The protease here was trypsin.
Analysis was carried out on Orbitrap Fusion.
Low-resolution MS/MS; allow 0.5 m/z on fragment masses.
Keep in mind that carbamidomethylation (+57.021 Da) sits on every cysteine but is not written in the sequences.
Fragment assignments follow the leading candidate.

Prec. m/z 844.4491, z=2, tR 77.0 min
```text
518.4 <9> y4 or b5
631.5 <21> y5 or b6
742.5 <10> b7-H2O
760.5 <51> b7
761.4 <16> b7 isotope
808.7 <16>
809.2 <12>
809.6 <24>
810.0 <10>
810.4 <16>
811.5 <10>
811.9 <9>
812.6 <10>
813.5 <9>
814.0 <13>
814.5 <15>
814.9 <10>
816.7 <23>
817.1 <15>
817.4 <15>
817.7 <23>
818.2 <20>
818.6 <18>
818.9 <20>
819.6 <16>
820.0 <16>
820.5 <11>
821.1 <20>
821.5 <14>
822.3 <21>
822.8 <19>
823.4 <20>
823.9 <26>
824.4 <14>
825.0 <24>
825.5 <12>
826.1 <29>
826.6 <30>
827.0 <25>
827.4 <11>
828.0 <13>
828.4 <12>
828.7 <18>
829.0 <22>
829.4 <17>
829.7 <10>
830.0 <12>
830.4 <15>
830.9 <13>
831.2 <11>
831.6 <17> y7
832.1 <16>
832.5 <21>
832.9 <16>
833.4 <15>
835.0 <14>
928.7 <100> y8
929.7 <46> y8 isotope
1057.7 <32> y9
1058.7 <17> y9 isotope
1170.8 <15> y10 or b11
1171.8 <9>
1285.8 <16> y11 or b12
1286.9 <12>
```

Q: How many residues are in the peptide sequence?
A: The peptide is 15 residues long.

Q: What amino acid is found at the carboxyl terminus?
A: Arginine, R.

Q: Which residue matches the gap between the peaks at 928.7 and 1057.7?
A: Here the gap is 129.0, a match for glutamate (E) with its residue mass of 129.0.

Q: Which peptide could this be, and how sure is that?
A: GVFVDLEPTVIDEVR
Confidence in the match: almost certain

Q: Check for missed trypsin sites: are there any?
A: Missed cleavages: none.